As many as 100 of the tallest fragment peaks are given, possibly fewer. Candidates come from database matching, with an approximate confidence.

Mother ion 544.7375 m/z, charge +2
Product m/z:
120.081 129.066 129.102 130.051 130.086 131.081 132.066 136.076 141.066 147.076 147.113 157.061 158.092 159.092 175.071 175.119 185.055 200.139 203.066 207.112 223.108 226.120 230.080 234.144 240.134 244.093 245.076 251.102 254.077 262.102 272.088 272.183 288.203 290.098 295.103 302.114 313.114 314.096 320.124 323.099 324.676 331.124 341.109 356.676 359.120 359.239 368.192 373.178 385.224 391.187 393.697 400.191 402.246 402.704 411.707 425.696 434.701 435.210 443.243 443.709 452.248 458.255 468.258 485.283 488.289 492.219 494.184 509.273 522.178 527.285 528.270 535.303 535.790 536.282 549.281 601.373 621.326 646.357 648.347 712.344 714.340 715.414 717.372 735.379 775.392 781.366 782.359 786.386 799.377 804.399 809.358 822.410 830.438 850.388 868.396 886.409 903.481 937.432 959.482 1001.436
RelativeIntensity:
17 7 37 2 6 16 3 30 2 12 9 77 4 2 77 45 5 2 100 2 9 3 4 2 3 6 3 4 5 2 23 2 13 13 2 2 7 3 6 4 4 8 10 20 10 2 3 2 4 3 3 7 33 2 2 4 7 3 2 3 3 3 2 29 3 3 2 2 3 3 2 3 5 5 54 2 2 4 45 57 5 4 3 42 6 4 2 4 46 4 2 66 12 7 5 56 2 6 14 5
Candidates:
* SDSSYM(ox)NIR	firm
PTMs: oxidation on M6; Molecular formula: C43H69N13O18S; Theoretical neutral mass: 1087.4604 Da; Error: +0.0 ppm; Intensity explained: 69%; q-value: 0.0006; Protein's organism: Dicentrarchus labrax
Ion assignments: 175.119 [y1], 288.203 [y2], 402.246 [y3], 549.281 [y4], 712.344 [y5], 356.676 [y5^2], 799.377 [y6], 400.191 [y6^2], 886.409 [y7], 443.709 [y7^2], 1001.436 [y8], 203.066 [b2], 290.098 [b3], 158.092 [y1-NH3], 385.224 [y3-NH3], 485.283 [y4-CH4SO], 648.347 [y5-CH4SO], 324.676 [y5-CH4SO^2], 735.379 [y6-CH4SO], 781.366 [y6-H2O], 368.192 [y6-CH4SO^2], 391.187 [y6-H2O^2], 822.410 [y7-CH4SO], 868.396 [y7-H2O], 411.707 [y7-CH4SO^2], 434.701 [y7-H2O^2], 937.432 [y8-CH4SO], 492.219 [y8-H2O^2], 185.055 [b2-H2O], 272.088 [b3-H2O], 359.120 [b4-H2O], 522.178 [b5-H2O], 175.071 [a2], 262.102 [a3], 223.108 [SY-CO internal], 251.102 [SY internal], 136.076 [imm. Y]

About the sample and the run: The sample originates from Dicentrarchus labrax. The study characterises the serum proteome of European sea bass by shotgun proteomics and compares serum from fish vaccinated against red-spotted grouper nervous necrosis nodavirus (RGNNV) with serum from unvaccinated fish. Sample details: material: blood serum. Proteolysis was carried out with trypsin. Acquisition instrument: Orbitrap Exploris 480.